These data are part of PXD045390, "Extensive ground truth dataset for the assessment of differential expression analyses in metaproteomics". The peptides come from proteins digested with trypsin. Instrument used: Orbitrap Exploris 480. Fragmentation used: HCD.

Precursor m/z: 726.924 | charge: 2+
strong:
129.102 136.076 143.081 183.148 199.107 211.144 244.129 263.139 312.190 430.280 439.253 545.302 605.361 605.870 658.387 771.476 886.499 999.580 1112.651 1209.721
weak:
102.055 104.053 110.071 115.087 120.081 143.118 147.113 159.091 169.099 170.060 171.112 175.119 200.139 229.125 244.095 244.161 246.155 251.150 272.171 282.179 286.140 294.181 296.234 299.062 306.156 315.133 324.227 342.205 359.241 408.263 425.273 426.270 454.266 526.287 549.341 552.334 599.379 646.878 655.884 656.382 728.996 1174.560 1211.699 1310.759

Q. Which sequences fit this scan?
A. AATPLIDILDALAR (confidence 99%)

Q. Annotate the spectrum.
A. a2 at 115.087, b2 at 143.081, internal TP-28 at 171.112, y1 at 175.119, internal PL-28 at 183.148, internal TP at 199.107, internal PL at 211.144, y2-17 at 229.125, b3 at 244.129, y2 at 246.155, internal TPL-18 at 294.181, internal TPL at 312.190, internal PLI at 324.227, y3 at 359.241, internal TPLI at 425.273, a5 at 426.270, y4 at 430.280, internal PLID at 439.253, b5 at 454.266, y5 at 545.302, b6-18 at 549.341, internal PLIDI at 552.334, y11^2+ at 605.361, y12-18^2+ at 646.878, y12^2+ at 655.884, y12^2+ isotope at 656.382, y6 at 658.387, y7 at 771.476, y8 at 886.499, y9 at 999.580, y10 at 1112.651, y11 at 1209.721, y12 at 1310.759